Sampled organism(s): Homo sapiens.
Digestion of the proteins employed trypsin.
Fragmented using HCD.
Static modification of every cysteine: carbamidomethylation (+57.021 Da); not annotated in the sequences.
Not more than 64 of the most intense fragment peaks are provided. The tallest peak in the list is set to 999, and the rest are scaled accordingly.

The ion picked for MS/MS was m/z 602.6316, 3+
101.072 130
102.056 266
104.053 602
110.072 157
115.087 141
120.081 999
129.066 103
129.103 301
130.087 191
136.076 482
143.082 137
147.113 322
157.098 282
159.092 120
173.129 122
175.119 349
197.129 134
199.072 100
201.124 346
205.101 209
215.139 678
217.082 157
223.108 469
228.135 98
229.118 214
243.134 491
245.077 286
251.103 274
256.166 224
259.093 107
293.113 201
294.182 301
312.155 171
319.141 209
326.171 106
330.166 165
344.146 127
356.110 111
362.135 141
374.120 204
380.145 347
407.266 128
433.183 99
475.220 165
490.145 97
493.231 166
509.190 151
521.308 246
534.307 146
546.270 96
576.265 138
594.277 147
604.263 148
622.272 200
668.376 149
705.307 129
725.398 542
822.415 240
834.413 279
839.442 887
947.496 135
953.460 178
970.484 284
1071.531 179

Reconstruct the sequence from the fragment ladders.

The neutral mass calculated from the precursor m/z 602.6316 and charge 3+ is 1804.873 Da.

The y-ion series, read from the C-terminus, with a start of 19.018 (water plus a proton):
y1 147.113: +128.095 = K
y2 294.182: +147.069 = F
y3 407.266: +113.084 = L/I
y4 521.308: +114.042 = N
y5 668.376: +147.068 = F
y6 725.398: +57.022 = G
y7 839.442: +114.044 = N
y8 970.484: +131.042 = M
y9 1071.531: +101.047 = T
Taking the last y ion from MH+ leaves 734.35 = a stretch that the mass alone does not identify

Series: b; read from: N-terminus; start: a proton (1.007):
b2 243.134: +242.127 = a gap consistent with E + L/I, or K + N
b3 330.166: +87.032 = S
b4 493.231: +163.065 = Y
b5 622.272: +129.041 = E

Across the two ladders, b 622.272 to the complement of y 1071.531: 113.08 = L/I

That gives [gap 242.127]SYELTMNGFNLFK; these steps do not settle the rest. Each L may be isoleucine.

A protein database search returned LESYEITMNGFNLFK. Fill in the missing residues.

242.127 = LE (calculated 242.127)
Peptide mass: 1804.871 Da (calculated).

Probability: 0.99
Ions assigned: Imm-E = 102.056, Imm-M = 104.053, Imm-F = 120.081, y1-H2O = 129.103, y1-NH3 = 130.087, Imm-Y = 136.076, y1 = 147.113, internal ES-H2O = 199.072, a2 = 215.139, internal ES = 217.082, internal SY-CO = 223.108, internal NL = 228.135, b2 = 243.134, internal SY = 251.103, internal YE = 293.113, y2 = 294.182, b3-H2O = 312.155, internal NGF = 319.141, b3 = 330.166, internal ESY-H2O = 362.135, internal ESY = 380.145, y3 = 407.266, internal NGFN = 433.183, b4-H2O = 475.220, b4 = 493.231, internal ESYE = 509.190, y4 = 521.308, a5 = 594.277, b5-H2O = 604.263, b5 = 622.272, y5 = 668.376, y6 = 725.398, y7-NH3 = 822.415, y7 = 839.442, y8-NH3 = 953.460, y8 = 970.484, y9 = 1071.531